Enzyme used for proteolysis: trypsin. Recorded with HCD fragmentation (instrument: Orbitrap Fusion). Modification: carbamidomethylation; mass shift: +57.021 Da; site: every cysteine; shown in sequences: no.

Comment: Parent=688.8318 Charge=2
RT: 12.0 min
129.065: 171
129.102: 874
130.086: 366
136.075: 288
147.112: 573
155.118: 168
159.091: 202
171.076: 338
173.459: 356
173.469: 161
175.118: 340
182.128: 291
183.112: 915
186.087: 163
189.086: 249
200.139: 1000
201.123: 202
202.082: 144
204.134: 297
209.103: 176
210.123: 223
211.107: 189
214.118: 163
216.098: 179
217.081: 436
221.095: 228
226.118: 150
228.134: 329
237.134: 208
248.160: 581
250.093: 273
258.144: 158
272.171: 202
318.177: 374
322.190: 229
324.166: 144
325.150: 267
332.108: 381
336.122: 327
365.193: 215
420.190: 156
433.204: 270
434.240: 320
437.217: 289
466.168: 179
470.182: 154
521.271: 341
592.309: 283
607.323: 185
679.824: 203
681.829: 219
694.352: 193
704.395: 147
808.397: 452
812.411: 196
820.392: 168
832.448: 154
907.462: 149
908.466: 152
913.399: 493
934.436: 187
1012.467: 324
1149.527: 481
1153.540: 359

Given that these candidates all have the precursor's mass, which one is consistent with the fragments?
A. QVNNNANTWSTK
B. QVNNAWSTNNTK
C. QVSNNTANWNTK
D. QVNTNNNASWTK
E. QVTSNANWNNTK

Candidate D: QVNTNNNASWTK.

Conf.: 99%
Peak identities:
ion	m/z
y1-H2O+	129.10
y1-NH3+	130.09
y1+	147.11
imm W	159.09
a2+	200.14
b2-H2O+	210.12
b2-NH3+	211.11
b2+	228.13
y2+	248.16
b3-H2O+	324.17
b3-NH3+	325.15
y3+	434.24
y4+	521.27
y5+	592.31
p-H2O++	679.82
y7+	820.39
y8+	934.44
y10+	1149.53